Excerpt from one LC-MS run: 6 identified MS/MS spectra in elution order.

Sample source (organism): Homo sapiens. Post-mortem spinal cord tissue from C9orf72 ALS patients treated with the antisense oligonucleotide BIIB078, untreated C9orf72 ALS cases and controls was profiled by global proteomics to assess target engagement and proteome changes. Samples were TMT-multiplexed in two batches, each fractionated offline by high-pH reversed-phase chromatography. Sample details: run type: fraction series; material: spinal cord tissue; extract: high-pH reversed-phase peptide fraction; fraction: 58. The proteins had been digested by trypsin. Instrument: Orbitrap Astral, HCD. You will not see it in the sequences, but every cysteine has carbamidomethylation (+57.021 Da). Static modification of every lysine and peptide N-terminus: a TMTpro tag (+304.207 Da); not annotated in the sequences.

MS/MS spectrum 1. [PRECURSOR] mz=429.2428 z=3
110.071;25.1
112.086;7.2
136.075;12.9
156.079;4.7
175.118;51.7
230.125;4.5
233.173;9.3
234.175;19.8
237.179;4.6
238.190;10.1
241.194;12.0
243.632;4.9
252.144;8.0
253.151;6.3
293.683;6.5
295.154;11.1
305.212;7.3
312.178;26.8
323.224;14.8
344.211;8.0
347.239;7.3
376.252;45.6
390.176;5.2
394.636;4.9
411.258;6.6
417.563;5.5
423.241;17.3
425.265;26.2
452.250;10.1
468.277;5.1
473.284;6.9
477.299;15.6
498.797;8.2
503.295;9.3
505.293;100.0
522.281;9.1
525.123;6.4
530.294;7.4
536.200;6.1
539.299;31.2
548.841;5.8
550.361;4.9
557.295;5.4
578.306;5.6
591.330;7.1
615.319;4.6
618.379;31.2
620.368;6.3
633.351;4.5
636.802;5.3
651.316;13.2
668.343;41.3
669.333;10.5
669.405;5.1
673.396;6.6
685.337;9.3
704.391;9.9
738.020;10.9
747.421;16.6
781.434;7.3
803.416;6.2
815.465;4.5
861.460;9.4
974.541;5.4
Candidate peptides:
- AEIENLHR, secure, 99%
Molecular formula: C49[13C]7H93N15[15N]2O17
Calculated mass: 1284.7111 Da
Cleavages seen: 7 of 7
Protein: Myelin-oligodendrocyte glycoprotein (MOG, Q16653)
Protein positions: 188-195
Residues whose order the peaks leave open: none
Fragment matches:
110.071;25.1 "imm(H)"
112.086;7.2 "imm(R-NH3)"
136.075;12.9 "?"
156.079;4.7 "?"
175.118;51.7 "y1"
230.125;4.5 "?"
233.173;9.3 "?"
234.175;19.8 "?"
237.179;4.6 "?"
238.190;10.1 "?"
241.194;12.0 "?"
243.632;4.9 "?"
252.144;8.0 "?"
253.151;6.3 "?"
293.683;6.5 "?"
295.154;11.1 "y2-NH3"
305.212;7.3 "tag ion"
312.178;26.8 "y2"
323.224;14.8 "?"
344.211;8.0 "?"
347.239;7.3 "?"
376.252;45.6 "b1"
390.176;5.2 "?"
394.636;4.9 "?"
411.258;6.6 "?"
417.563;5.5 "?"
423.241;17.3 "p-H2O^3+"
425.265;26.2 "y3"
452.250;10.1 "?"
468.277;5.1 "?"
473.284;6.9 "?"
477.299;15.6 "a2"
498.797;8.2 "?"
503.295;9.3 "?"
505.293;100.0 "b2"
522.281;9.1 "y4-NH3"
525.123;6.4 "?"
530.294;7.4 "?"
536.200;6.1 "?"
539.299;31.2 "y4"
548.841;5.8 "?"
550.361;4.9 "?"
557.295;5.4 "?"
578.306;5.6 "?"
591.330;7.1 "?"
615.319;4.6 "?"
618.379;31.2 "b3"
620.368;6.3 "?"
633.351;4.5 "?"
636.802;5.3 "?"
651.316;13.2 "y5-NH3"
668.343;41.3 "y5"
669.333;10.5 "?"
669.405;5.1 "?"
673.396;6.6 "?"
685.337;9.3 "?"
704.391;9.9 "?"
738.020;10.9 "?"
747.421;16.6 "b4"
781.434;7.3 "y6"
803.416;6.2 "?"
815.465;4.5 "?"
861.460;9.4 "b5"
974.541;5.4 "b6"

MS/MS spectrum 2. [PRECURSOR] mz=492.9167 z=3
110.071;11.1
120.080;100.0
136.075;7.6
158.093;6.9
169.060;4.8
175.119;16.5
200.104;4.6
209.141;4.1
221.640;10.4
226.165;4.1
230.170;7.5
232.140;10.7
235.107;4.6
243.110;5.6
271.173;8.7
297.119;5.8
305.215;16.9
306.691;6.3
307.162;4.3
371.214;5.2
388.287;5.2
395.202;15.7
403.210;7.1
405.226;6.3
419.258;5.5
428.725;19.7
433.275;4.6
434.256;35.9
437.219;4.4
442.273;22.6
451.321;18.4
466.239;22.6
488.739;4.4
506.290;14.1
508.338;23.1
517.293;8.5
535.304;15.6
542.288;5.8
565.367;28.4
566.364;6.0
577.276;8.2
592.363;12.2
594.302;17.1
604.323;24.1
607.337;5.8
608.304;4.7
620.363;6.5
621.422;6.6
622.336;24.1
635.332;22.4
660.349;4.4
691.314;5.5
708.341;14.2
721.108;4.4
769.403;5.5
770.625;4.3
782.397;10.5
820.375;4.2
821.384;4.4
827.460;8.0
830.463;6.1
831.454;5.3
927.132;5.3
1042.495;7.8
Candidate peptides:
- ETSFNQAYGR, secure, 99%
Molecular formula: C58[13C]7H98N16[15N]2O21
Calculated mass: 1475.7329 Da
Cleavages seen: 9 of 9
Protein: Serine/threonine-protein kinase mTOR (MTOR, P42345)
Protein positions: 2067-2076
Residues whose order the peaks leave open: none
Fragment matches:
110.071;11.1 "?"
120.080;100.0 "imm(F)"
136.075;7.6 "imm(Y)"
158.093;6.9 "y1-NH3"
169.060;4.8 "?"
175.119;16.5 "y1"
200.104;4.6 "internal-QA"
209.141;4.1 "?"
221.640;10.4 "?"
226.165;4.1 "?"
230.170;7.5 "?"
232.140;10.7 "y2"
235.107;4.6 "internal-SF"
243.110;5.6 "internal-NQ"
271.173;8.7 "?"
297.119;5.8 "?"
305.215;16.9 "tag ion"
306.691;6.3 "?"
307.162;4.3 "?"
371.214;5.2 "?"
388.287;5.2 "?"
395.202;15.7 "y3"
403.210;7.1 "?"
405.226;6.3 "?"
419.258;5.5 "?"
428.725;19.7 "?"
433.275;4.6 "?"
434.256;35.9 "b1"
437.219;4.4 "?"
442.273;22.6 "?"
451.321;18.4 "?"
466.239;22.6 "y4"
488.739;4.4 "?"
506.290;14.1 "?"
508.338;23.1 "?"
517.293;8.5 "b2-H2O"
535.304;15.6 "b2"
542.288;5.8 "?"
565.367;28.4 "?"
566.364;6.0 "?"
577.276;8.2 "y5-NH3"
592.363;12.2 "?"
594.302;17.1 "y5"
604.323;24.1 "b3-H2O"
607.337;5.8 "?"
608.304;4.7 "?"
620.363;6.5 "?"
621.422;6.6 "?"
622.336;24.1 "b3"
635.332;22.4 "?"
660.349;4.4 "?"
691.314;5.5 "y6-NH3"
708.341;14.2 "y6"
721.108;4.4 "?"
769.403;5.5 "b4"
770.625;4.3 "?"
782.397;10.5 "?"
820.375;4.2 "?"
821.384;4.4 "?"
827.460;8.0 "?"
830.463;6.1 "?"
831.454;5.3 "?"
927.132;5.3 "?"
1042.495;7.8 "?"

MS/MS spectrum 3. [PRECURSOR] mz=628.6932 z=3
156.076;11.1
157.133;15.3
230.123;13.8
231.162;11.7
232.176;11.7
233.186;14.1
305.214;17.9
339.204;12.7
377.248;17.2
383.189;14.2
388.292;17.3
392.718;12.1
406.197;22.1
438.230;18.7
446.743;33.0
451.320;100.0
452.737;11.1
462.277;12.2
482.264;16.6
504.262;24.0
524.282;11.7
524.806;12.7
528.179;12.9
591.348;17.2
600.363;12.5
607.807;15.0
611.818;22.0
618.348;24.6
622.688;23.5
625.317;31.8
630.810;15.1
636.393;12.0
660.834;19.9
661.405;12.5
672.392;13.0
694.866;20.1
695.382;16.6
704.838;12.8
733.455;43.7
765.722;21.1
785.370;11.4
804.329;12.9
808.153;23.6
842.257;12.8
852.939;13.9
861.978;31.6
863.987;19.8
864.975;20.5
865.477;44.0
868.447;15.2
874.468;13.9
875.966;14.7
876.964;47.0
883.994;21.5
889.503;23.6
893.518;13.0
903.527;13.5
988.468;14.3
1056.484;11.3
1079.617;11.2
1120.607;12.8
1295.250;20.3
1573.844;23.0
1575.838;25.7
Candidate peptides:
- RESQSVEEALK, secure, 99%
Molecular formula: C68[13C]14H140N18[15N]4O27
Calculated mass: 1883.0609 Da
Cleavages seen: 9 of 10
Protein: GMP synthase [glutamine-hydrolyzing] (GMPS, P49915)
Protein positions: 278-288
Residues whose order the peaks leave open: E2-S3
Fragment matches:
156.076;11.1 "?"
157.133;15.3 "?"
230.123;13.8 "?"
231.162;11.7 "b1^2+"
232.176;11.7 "?"
233.186;14.1 "?"
305.214;17.9 "tag ion"
339.204;12.7 "b3^2+"
377.248;17.2 "?"
383.189;14.2 "?"
388.292;17.3 "?"
392.718;12.1 "?"
406.197;22.1 "?"
438.230;18.7 "b5-NH3^2+"
446.743;33.0 "b5^2+"
451.320;100.0 "y1"
452.737;11.1 "?"
462.277;12.2 "?"
482.264;16.6 "?"
504.262;24.0 "?"
524.282;11.7 "?"
524.806;12.7 "?"
528.179;12.9 "?"
591.348;17.2 "?"
600.363;12.5 "?"
607.807;15.0 "?"
611.818;22.0 "?"
618.348;24.6 "?"
622.688;23.5 "p-H2O^3+"
625.317;31.8 "b8^2+"
630.810;15.1 "?"
636.393;12.0 "?"
660.834;19.9 "b9^2+"
661.405;12.5 "?"
672.392;13.0 "?"
694.866;20.1 "?"
695.382;16.6 "?"
704.838;12.8 "?"
733.455;43.7 "?"
765.722;21.1 "?"
785.370;11.4 "?"
804.329;12.9 "?"
808.153;23.6 "?"
842.257;12.8 "?"
852.939;13.9 "?"
861.978;31.6 "?"
863.987;19.8 "?"
864.975;20.5 "?"
865.477;44.0 "?"
868.447;15.2 "?"
874.468;13.9 "b5-H2O"
875.966;14.7 "?"
876.964;47.0 "?"
883.994;21.5 "?"
889.503;23.6 "?"
893.518;13.0 "y5"
903.527;13.5 "?"
988.468;14.3 "?"
1056.484;11.3 "?"
1079.617;11.2 "y7"
1120.607;12.8 "b7"
1295.250;20.3 "?"
1573.844;23.0 "?"
1575.838;25.7 "?"

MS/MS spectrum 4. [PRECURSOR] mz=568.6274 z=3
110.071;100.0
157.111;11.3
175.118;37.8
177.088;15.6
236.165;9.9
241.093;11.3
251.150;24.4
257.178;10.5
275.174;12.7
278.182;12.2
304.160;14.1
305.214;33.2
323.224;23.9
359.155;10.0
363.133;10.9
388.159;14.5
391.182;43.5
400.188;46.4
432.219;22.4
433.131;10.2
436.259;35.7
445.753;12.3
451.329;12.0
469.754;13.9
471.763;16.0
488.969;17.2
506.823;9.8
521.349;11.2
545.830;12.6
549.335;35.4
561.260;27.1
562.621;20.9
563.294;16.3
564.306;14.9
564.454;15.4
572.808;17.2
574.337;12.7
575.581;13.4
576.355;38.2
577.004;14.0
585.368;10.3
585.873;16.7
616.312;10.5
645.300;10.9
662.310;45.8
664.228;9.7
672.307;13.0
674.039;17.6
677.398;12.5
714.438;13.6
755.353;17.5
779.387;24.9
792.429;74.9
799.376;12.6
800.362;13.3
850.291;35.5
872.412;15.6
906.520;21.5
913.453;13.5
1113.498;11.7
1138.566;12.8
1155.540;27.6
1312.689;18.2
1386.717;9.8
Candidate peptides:
- MLQDLHTEQER, secure, 99%
Molecular formula: C65[13C]7H119N19[15N]2O24S
Calculated mass: 1702.8633 Da
Cleavages seen: 10 of 10
Protein: Protein Shroom1 (SHROOM1, Q2M3G4)
Protein positions: 661-671
Residues whose order the peaks leave open: none
Fragment matches:
110.071;100.0 "imm(H)"
157.111;11.3 "?"
175.118;37.8 "y1"
177.088;15.6 "?"
236.165;9.9 "?"
241.093;11.3 "?"
251.150;24.4 "internal-LH"
257.178;10.5 "?"
275.174;12.7 "?"
278.182;12.2 "?"
304.160;14.1 "y2"
305.214;33.2 "tag ion"
323.224;23.9 "?"
359.155;10.0 "internal-TEQ"
363.133;10.9 "?"
388.159;14.5 "?"
391.182;43.5 "y6-H2O^2+"
400.188;46.4 "y6^2+"
432.219;22.4 "y3"
433.131;10.2 "?"
436.259;35.7 "b1"
445.753;12.3 "?"
451.329;12.0 "?"
469.754;13.9 "?"
471.763;16.0 "?"
488.969;17.2 "?"
506.823;9.8 "?"
521.349;11.2 "a2"
545.830;12.6 "?"
549.335;35.4 "b2"
561.260;27.1 "y4"
562.621;20.9 "p-H2O^3+"
563.294;16.3 "?"
564.306;14.9 "?"
564.454;15.4 "?"
572.808;17.2 "?"
574.337;12.7 "?"
575.581;13.4 "?"
576.355;38.2 "?"
577.004;14.0 "?"
585.368;10.3 "?"
585.873;16.7 "?"
616.312;10.5 "?"
645.300;10.9 "?"
662.310;45.8 "y5"
664.228;9.7 "?"
672.307;13.0 "?"
674.039;17.6 "?"
677.398;12.5 "b3"
714.438;13.6 "?"
755.353;17.5 "?"
779.387;24.9 "?"
792.429;74.9 "b4"
799.376;12.6 "y6"
800.362;13.3 "?"
850.291;35.5 "?"
872.412;15.6 "?"
906.520;21.5 "?"
913.453;13.5 "?"
1113.498;11.7 "?"
1138.566;12.8 "?"
1155.540;27.6 "y9"
1312.689;18.2 "?"
1386.717;9.8 "?"

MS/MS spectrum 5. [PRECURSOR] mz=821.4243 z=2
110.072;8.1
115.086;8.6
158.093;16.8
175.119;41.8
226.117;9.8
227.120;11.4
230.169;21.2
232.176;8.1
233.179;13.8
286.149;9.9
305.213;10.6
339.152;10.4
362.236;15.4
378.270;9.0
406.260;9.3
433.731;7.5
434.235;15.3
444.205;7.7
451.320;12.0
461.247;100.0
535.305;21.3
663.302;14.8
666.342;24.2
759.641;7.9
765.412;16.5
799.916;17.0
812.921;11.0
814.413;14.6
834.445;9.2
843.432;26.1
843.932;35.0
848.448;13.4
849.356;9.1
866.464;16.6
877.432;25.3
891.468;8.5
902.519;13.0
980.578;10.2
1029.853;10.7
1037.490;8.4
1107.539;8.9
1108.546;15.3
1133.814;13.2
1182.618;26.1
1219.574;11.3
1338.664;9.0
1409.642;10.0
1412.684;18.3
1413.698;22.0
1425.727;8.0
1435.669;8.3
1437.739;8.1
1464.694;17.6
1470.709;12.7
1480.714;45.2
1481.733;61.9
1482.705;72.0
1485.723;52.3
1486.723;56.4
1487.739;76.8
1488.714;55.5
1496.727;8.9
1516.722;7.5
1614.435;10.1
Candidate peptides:
- TEMVTISDASQR, secure, 99%
Molecular formula: C61[13C]7H117N17[15N]2O25S
Calculated mass: 1640.8364 Da
Cleavages seen: 8 of 11
Protein: Band 4.1-like protein 2 (EPB41L2, O43491)
Protein positions: 875-886
Residues whose order the peaks leave open: S7-D8, A9-Q11
Fragment matches:
110.072;8.1 "?"
115.086;8.6 "?"
158.093;16.8 "y1-NH3"
175.119;41.8 "y1"
226.117;9.8 "?"
227.120;11.4 "?"
230.169;21.2 "?"
232.176;8.1 "?"
233.179;13.8 "?"
286.149;9.9 "y2-NH3"
305.213;10.6 "tag ion"
339.152;10.4 "?"
362.236;15.4 "?"
378.270;9.0 "a1"
406.260;9.3 "b1"
433.731;7.5 "?"
434.235;15.3 "?"
444.205;7.7 "?"
451.320;12.0 "?"
461.247;100.0 "y4"
535.305;21.3 "b2"
663.302;14.8 "y6"
666.342;24.2 "b3"
759.641;7.9 "?"
765.412;16.5 "b4"
799.916;17.0 "?"
812.921;11.0 "p-NH3^2+"
814.413;14.6 "?"
834.445;9.2 "?"
843.432;26.1 "?"
843.932;35.0 "?"
848.448;13.4 "b5-H2O"
849.356;9.1 "?"
866.464;16.6 "b5"
877.432;25.3 "y8"
891.468;8.5 "?"
902.519;13.0 "?"
980.578;10.2 "?"
1029.853;10.7 "?"
1037.490;8.4 "?"
1107.539;8.9 "y10"
1108.546;15.3 "?"
1133.814;13.2 "?"
1182.618;26.1 "?"
1219.574;11.3 "y11-NH3"
1338.664;9.0 "?"
1409.642;10.0 "?"
1412.684;18.3 "?"
1413.698;22.0 "?"
1425.727;8.0 "?"
1435.669;8.3 "?"
1437.739;8.1 "?"
1464.694;17.6 "?"
1470.709;12.7 "?"
1480.714;45.2 "?"
1481.733;61.9 "?"
1482.705;72.0 "?"
1485.723;52.3 "?"
1486.723;56.4 "?"
1487.739;76.8 "?"
1488.714;55.5 "?"
1496.727;8.9 "?"
1516.722;7.5 "?"
1614.435;10.1 "?"

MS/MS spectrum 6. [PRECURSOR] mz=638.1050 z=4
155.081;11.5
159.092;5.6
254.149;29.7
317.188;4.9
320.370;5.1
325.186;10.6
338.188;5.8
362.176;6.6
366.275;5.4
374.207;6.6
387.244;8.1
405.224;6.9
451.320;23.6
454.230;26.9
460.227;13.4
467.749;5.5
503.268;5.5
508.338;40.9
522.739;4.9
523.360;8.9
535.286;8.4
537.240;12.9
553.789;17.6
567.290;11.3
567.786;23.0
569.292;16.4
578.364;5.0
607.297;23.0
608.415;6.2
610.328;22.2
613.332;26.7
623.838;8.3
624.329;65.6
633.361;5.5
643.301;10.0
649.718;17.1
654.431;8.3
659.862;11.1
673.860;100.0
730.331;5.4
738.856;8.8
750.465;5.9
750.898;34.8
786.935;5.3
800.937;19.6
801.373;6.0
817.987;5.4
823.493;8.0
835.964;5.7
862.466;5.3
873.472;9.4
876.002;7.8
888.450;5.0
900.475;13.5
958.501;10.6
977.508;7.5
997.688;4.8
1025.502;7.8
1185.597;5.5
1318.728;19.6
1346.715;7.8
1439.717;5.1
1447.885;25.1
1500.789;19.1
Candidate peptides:
- GRDTEAAELVPGVAELEGK, secure, 99%
Molecular formula: C98[13C]14H187N25[15N]4O37
Calculated mass: 2548.3994 Da
Cleavages seen: 11 of 18
Protein: Periaxin (PRX, Q9BXM0)
Protein positions: 1030-1048
Residues whose order the peaks leave open: G1-D3, T4-A6, P11-G12, V13-A14, L16-E17
Fragment matches:
155.081;11.5 "internal-PG"
159.092;5.6 "?"
254.149;29.7 "internal-VPG"
317.188;4.9 "b3^2+"
320.370;5.1 "?"
325.186;10.6 "internal-PGVA"
338.188;5.8 "?"
362.176;6.6 "?"
366.275;5.4 "?"
374.207;6.6 "?"
387.244;8.1 "?"
405.224;6.9 "?"
451.320;23.6 "y1"
454.230;26.9 "internal-PGVAE"
460.227;13.4 "?"
467.749;5.5 "b6^2+"
503.268;5.5 "b7^2+"
508.338;40.9 "y2"
522.739;4.9 "?"
523.360;8.9 "?"
535.286;8.4 "?"
537.240;12.9 "?"
553.789;17.6 "?"
567.290;11.3 "?"
567.786;23.0 "b8^2+"
569.292;16.4 "?"
578.364;5.0 "?"
607.297;23.0 "?"
608.415;6.2 "?"
610.328;22.2 "?"
613.332;26.7 "?"
623.838;8.3 "?"
624.329;65.6 "b9^2+"
633.361;5.5 "b3"
643.301;10.0 "?"
649.718;17.1 "?"
654.431;8.3 "?"
659.862;11.1 "?"
673.860;100.0 "b10^2+"
730.331;5.4 "?"
738.856;8.8 "?"
750.465;5.9 "y4"
750.898;34.8 "b12^2+"
786.935;5.3 "?"
800.937;19.6 "?"
801.373;6.0 "?"
817.987;5.4 "?"
823.493;8.0 "?"
835.964;5.7 "b14^2+"
862.466;5.3 "?"
873.472;9.4 "?"
876.002;7.8 "?"
888.450;5.0 "?"
900.475;13.5 "b15^2+"
958.501;10.6 "?"
977.508;7.5 "?"
997.688;4.8 "?"
1025.502;7.8 "?"
1185.597;5.5 "?"
1318.728;19.6 "a10"
1346.715;7.8 "b10"
1439.717;5.1 "?"
1447.885;25.1 "?"
1500.789;19.1 "b12"